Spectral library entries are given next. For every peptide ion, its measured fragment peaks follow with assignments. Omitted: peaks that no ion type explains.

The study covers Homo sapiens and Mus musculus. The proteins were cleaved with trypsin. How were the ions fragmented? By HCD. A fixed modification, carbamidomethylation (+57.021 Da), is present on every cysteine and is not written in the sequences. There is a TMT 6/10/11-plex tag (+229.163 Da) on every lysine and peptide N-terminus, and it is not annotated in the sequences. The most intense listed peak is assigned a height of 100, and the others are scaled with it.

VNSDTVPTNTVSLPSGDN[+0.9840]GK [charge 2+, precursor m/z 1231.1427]
230.169 [60.2%] [intact tag]
301.243 [11.4%] [a1]
329.239 [13.9%] [b1]
376.276 [6.4%] [y1]
433.297 [100.0%] [y2]
502.317 [11.2%] [a3]
530.313 [6.0%] [b3]
548.324 [32.0%] [y3]
645.341 [43.4%] [b4]
702.364 [10.5%] [y5-H2O]
718.394 [6.6%] [a5]
728.381 [6.8%] [b5-H2O]
746.388 [44.7%] [b5]
817.464 [15.4%] [a6]
827.443 [11.2%] [b6-H2O]
845.456 [37.7%] [b6]
886.455 [6.4%] [y7-H2O]
904.457 [32.3%] [y7]
1104.566 [7.0%] [y9]
Est. probability: 0.99

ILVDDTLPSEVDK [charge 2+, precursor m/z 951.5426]
230.169 [100.0%] [intact tag]
315.258 [24.8%] [a1]
343.254 [36.7%] [b1]
376.275 [55.7%] [y1]
456.337 [30.1%] [b2]
491.302 [11.8%] [y2]
528.229 [5.3%] [int. PSEVD]
555.404 [16.3%] [b3]
590.371 [8.4%] [y3]
670.432 [17.6%] [b4]
785.458 [26.9%] [b5]
886.506 [17.9%] [b6]
903.496 [30.0%] [y6]
999.587 [9.5%] [b7]
1000.590 [10.0%] [b7 13C]
1117.636 [5.3%] [y8]
1118.633 [7.4%] [y8 13C]
Est. probability: 0.99

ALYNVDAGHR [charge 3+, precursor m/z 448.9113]
110.071 [24.8%] [imm H]
136.076 [58.7%] [imm Y]
158.092 [11.4%] [y1-NH3]
175.119 [55.7%] [y1]
195.088 [5.9%] [int. GH]
230.170 [34.7%] [intact tag]
266.125 [5.3%] [int. AGH]
273.213 [9.3%] [a1]
301.208 [44.2%] [b1]
312.178 [6.5%] [y2]
369.199 [18.1%] [y3]
386.297 [13.3%] [a2]
414.291 [100.0%] [b2]
440.236 [58.1%] [y4]
538.239 [5.3%] [y5-NH3]
549.360 [11.0%] [a3]
555.263 [47.9%] [y5]
577.355 [54.2%] [b3]
654.331 [5.8%] [y6]
663.401 [11.6%] [a4]
691.397 [45.7%] [b4]
Est. probability: 0.99

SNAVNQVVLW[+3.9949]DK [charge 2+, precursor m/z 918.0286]
230.170 [100.0%] [intact tag]
243.108 [5.7%] [int. NQ]
289.207 [6.1%] [a1]
317.202 [12.0%] [b1]
342.177 [7.0%] [int. VNQ]
376.275 [73.4%] [y1]
403.250 [5.8%] [a2]
431.245 [21.5%] [b2]
474.286 [24.1%] [a3]
491.302 [16.0%] [y2]
502.282 [39.0%] [b3]
573.355 [12.0%] [a4]
601.350 [30.0%] [b4]
664.350 [12.5%] [y3-NH3]
681.376 [21.8%] [y3]
715.393 [21.7%] [b5]
794.459 [25.0%] [y4]
815.456 [10.6%] [a6]
843.450 [39.7%] [b6]
893.527 [18.9%] [y5]
909.509 [11.6%] [parent-NH3^2+]
914.524 [6.5%] [a7]
942.519 [28.7%] [b7]
992.595 [8.4%] [y6]
1041.586 [18.7%] [b8]
1154.666 [7.6%] [b9]
1234.693 [10.0%] [y8]
1459.770 [5.7%] [b11]
Est. probability: 0.90

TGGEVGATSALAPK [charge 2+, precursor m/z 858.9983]
230.170 [49.5%] [intact tag]
303.222 [4.5%] [a1]
331.217 [8.6%] [b1]
376.275 [15.4%] [y1]
388.240 [5.3%] [b2]
445.258 [4.8%] [b3]
473.328 [100.0%] [y2]
544.364 [21.4%] [y3]
546.307 [9.5%] [a4]
574.302 [30.3%] [b4]
645.374 [6.0%] [a5]
657.448 [5.1%] [y4]
673.370 [16.0%] [b5]
730.391 [14.9%] [b6]
773.431 [4.6%] [a7]
801.429 [14.9%] [b7]
815.513 [6.8%] [y6]
902.474 [9.8%] [b8]
916.560 [4.1%] [y7]
971.489 [6.1%] [b9-H2O]
989.505 [13.7%] [b9]
1032.553 [4.7%] [a10]
1042.531 [6.2%] [b10-H2O]
1044.621 [5.6%] [y9]
1060.540 [23.2%] [b10]
1145.631 [4.1%] [a11]
1173.622 [25.8%] [b11]
1244.659 [21.4%] [b12]
Est. probability: 0.99

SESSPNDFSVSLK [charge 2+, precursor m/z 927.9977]
230.170 [100.0%] [intact tag]
289.207 [10.7%] [a1]
317.202 [18.9%] [b1]
327.130 [12.8%] [int. PND]
376.275 [52.8%] [y1]
418.249 [12.3%] [a2]
446.245 [30.5%] [b2]
489.360 [18.6%] [y2]
505.284 [11.4%] [a3]
533.277 [27.9%] [b3]
576.391 [46.7%] [y3]
592.312 [25.4%] [a4]
602.298 [9.2%] [b4-H2O]
620.309 [42.1%] [b4]
675.459 [7.8%] [y4]
762.491 [18.5%] [y5]
831.407 [6.3%] [b6]
909.560 [27.0%] [y6]
918.993 [13.5%] [parent-H2O^2+]
946.430 [54.7%] [b7]
1093.496 [14.1%] [b8]
1152.533 [6.5%] [a9]
1162.530 [7.2%] [b9-H2O]
1180.531 [16.8%] [b9]
1235.681 [24.5%] [y9]
1279.608 [10.3%] [b10]
1366.627 [7.8%] [b11]
Est. probability: 0.99